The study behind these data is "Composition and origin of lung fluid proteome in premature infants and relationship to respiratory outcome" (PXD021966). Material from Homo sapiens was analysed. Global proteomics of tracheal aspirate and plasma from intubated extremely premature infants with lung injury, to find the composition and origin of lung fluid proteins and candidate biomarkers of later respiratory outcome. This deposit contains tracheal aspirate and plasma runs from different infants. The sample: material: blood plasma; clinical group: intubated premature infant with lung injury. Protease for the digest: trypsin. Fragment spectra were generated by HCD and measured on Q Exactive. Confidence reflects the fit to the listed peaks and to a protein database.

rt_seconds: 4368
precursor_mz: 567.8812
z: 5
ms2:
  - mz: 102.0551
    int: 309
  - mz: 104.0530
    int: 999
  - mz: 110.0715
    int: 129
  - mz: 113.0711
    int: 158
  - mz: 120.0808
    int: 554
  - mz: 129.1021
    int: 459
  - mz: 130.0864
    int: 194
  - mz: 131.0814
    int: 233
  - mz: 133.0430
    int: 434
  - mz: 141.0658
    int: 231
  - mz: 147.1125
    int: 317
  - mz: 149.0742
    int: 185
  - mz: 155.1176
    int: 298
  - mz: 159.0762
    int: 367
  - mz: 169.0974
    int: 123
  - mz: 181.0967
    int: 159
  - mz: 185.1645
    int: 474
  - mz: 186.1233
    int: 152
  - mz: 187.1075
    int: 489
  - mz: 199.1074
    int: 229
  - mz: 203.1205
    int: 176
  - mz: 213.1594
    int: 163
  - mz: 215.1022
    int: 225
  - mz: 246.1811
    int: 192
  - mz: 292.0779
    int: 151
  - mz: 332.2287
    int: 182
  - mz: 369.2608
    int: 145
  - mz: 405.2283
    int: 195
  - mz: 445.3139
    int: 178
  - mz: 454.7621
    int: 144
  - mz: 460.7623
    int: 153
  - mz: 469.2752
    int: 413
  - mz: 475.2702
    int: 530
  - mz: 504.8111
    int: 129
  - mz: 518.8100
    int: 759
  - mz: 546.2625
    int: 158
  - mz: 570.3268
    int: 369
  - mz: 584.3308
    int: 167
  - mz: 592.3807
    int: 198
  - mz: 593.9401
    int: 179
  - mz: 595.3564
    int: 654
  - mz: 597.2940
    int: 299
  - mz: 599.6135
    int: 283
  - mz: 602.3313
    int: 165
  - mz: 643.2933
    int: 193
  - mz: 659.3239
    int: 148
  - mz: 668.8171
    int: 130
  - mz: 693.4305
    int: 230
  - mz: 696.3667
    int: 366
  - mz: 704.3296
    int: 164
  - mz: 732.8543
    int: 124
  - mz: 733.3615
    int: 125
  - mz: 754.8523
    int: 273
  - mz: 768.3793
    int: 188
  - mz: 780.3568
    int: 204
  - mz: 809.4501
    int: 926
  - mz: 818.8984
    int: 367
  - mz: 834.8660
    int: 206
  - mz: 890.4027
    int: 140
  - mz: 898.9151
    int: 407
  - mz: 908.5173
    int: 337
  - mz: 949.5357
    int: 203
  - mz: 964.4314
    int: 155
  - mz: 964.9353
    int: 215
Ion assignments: [(147.1125, "y1"), (332.2287, "y2"), (445.3139, "y3"), (592.3807, "y4"), (693.4305, "y5"), (659.3239, "y10(2+)"), (732.8543, "y11(2+)"), (768.3793, "y12(2+)"), (818.8984, "y13(2+)"), (898.9151, "y14(2+)"), (599.6135, "y14(3+)"), (964.4314, "y15(2+)"), (643.2933, "y15(3+)"), (213.1594, "b2"), (369.2608, "b3"), (595.3564, "b5"), (809.4501, "b7"), (405.2283, "b7(2+)"), (908.5173, "b8"), (454.7621, "b8(2+)"), (129.1021, "y1-18"), (130.0864, "y1-17"), (890.4027, "y14-17(2+)"), (185.1645, "a2"), (187.1075, "int. VD-28"), (215.1022, "int. VD"), (292.0779, "int. MC(cam)"), (102.0551, "imm(E)"), (104.0530, "imm(M)"), (110.0715, "imm(H)"), (120.0808, "imm(F)"), (133.0430, "imm(C(cam))"), (733.3615, "y11(2+) iso1"), (964.9353, "y15(2+) iso1")]
Top candidate: LVRPEVDVMC(cam)TAFHDNEETFLK(cam)K (fairly high)
Molecular formula: C124H195N33O39S2
Calculated monoisotopic mass: 2834.3731 Da
Precursor error: -1.2 ppm
Share of listed intensity explained: 59%
Bonds covered: 15 of 22
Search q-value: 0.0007
Source protein: Albumin (ALB, P02768)
Location: 139-161
Precursor neutral mass: 2834.370 Da